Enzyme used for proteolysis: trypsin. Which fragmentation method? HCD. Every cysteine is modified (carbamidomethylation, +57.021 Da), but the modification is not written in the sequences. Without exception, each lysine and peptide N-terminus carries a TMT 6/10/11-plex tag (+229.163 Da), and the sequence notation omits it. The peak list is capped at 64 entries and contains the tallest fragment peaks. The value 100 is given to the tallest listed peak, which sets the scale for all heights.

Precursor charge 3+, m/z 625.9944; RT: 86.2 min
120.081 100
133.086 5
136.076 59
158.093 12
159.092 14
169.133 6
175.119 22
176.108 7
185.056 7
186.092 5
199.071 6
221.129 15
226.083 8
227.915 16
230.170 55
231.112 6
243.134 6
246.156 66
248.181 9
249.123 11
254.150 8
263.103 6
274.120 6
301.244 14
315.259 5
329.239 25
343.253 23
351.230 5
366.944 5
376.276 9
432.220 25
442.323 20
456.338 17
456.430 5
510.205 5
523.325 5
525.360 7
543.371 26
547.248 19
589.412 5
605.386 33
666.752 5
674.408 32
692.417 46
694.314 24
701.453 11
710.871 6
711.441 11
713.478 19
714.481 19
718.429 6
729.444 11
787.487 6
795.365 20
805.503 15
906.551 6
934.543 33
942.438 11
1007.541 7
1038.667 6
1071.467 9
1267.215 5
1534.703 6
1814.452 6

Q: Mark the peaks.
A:
immonium F: 120.08
immonium Y: 136.08
y1-NH3+: 158.09
y1+: 175.12
FT-CO internal: 221.13
whole tag: 230.17
FT-H2O internal: 231.11
LE internal: 243.13
y2+: 246.16
FT internal: 249.12
FD internal: 263.10
a1+: 301.24
b1+: 329.24
y4+: 432.22
b2+: 442.32
y5+: 547.25
b3+: 605.39
b4-H2O+: 674.41
b4+: 692.42
y6+: 694.31
b5-H2O+: 787.49
y7+: 795.37
b5+: 805.50
a6+: 906.55
b6+: 934.54
y8+: 942.44
y9+: 1071.47

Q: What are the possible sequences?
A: VLYSLEFTFDADAR
Posterior probability: 0.99

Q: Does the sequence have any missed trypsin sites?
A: The peptide contains none.

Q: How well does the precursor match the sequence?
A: Calculation gives m/z 625.9945, hence an error of -0.2 ppm.

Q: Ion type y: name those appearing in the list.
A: y1, y2, y4, y5, y6, y7, y8 and y9.